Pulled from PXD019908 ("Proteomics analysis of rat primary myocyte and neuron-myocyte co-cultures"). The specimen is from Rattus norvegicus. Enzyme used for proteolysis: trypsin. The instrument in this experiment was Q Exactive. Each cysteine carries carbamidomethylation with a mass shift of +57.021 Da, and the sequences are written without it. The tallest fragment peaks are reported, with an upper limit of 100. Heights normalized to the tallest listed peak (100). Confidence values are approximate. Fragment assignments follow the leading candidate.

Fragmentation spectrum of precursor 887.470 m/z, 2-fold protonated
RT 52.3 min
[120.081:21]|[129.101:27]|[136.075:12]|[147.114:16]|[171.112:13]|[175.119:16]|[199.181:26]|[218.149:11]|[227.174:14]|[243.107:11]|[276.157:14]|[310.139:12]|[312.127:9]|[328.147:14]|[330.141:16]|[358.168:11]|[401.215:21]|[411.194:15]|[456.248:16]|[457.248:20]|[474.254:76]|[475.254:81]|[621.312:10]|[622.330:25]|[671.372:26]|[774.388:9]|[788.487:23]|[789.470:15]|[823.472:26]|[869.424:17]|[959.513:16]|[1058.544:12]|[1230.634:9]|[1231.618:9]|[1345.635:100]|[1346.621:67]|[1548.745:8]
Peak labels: 147.114 is y1+ | 218.149 is y2+ | 671.372 is y6+ | 959.513 is y8+ | 1230.634 is y11+ | 774.388 is y14++ | 227.174 is b2+ | 129.101 is y1-H2O+ | 199.181 is a2+
Best candidate: LISETTAVCKPEQVAK
Reliability: 0.90
Mods: only the fixed ones; Formula: C76H132N20O26S; Intensity explained: 18%; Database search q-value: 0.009; Protein match: 3-dehydrosphinganine reductase (Kdsr, A0A8I6AMK1)